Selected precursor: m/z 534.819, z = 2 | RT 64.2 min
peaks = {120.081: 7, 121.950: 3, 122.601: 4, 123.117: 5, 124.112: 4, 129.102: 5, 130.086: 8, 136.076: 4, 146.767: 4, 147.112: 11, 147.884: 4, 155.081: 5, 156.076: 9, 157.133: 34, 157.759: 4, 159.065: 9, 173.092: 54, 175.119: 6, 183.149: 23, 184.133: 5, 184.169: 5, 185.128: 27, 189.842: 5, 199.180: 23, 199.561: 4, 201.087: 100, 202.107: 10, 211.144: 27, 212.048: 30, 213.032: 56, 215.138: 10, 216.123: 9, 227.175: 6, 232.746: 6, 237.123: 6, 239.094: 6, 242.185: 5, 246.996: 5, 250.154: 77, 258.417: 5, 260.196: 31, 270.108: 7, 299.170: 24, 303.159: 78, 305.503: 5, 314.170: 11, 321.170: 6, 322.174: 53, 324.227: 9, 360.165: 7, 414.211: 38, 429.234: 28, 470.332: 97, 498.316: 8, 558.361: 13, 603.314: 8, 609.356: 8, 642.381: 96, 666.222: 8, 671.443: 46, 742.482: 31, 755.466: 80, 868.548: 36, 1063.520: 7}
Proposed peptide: AEILGDPLLK (prob. 0.99)
Modifications: none
Formula: C49H85N11O15
Monoisotopic mass: 1067.6227 Da
Measured neutral mass: 1067.623 Da
Order not fixed by the main ion series: A1-E2, G5-D6, P7-L8
Annotation: 201.09 b2; 470.33 y4; 642.38 y6; 755.47 y7; 173.09 a2; 868.55 y8; 260.20 y2; 147.11 y1; 314.17 b3; 324.23 internal-PLL; 130.09 y1-NH3; 270.11 internal-GDP; 242.19 y2-H2O; 129.10 y1-H2O

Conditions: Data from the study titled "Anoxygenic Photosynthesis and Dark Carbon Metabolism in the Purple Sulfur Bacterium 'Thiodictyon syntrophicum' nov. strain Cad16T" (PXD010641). This sample is of Candidatus Thiodictyon syntrophicum str. Cad16 origin. The sample: strain: Cad16T; genome: GCA_002813775.1; material: cells from in situ dialysis bag culture; medium: autotrophic Pfennig's medium II; setting: Lake Cadagno chemocline, in situ. Cleaved with trypsin. The instrument was Q Exactive, and the fragmentation method was HCD.